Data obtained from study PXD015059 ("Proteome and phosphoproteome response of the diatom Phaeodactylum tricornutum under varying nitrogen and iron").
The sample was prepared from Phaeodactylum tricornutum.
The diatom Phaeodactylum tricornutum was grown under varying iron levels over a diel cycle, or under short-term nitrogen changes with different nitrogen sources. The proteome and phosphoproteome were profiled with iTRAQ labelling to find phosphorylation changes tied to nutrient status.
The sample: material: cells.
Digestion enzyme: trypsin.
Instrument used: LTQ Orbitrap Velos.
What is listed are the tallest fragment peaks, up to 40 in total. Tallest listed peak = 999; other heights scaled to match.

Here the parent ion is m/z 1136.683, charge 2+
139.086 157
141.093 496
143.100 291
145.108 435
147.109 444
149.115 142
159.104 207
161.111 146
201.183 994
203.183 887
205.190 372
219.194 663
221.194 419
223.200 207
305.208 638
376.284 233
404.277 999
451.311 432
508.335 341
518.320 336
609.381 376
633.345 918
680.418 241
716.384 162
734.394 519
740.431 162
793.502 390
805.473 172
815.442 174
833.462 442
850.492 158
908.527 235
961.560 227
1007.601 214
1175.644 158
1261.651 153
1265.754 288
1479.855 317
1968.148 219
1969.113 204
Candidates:
1. [iTRAQ8plex]-VNDTVK[iTRAQ8plex]VDLATGK[iTRAQ8plex]	99%
Formula: C79[13C]21H174N25[15N]3O30 | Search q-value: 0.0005 | Organism: Phaeodactylum tricornutum | Neutral mass: 2271.351 Da
Interpreted peaks: cleaved tag = 305.208, a1 = 376.284, b1 = 404.277, y1 = 451.311, y2 = 508.335, b2 = 518.320, y3 = 609.381, b3 = 633.345, y4 = 680.418, b4-H2O = 716.384, b4 = 734.394, b8(2+) = 740.431, y5 = 793.502, b5-H2O = 815.442, b5 = 833.462, y6 = 908.527, y7 = 1007.601, b6 = 1265.754, b8 = 1479.855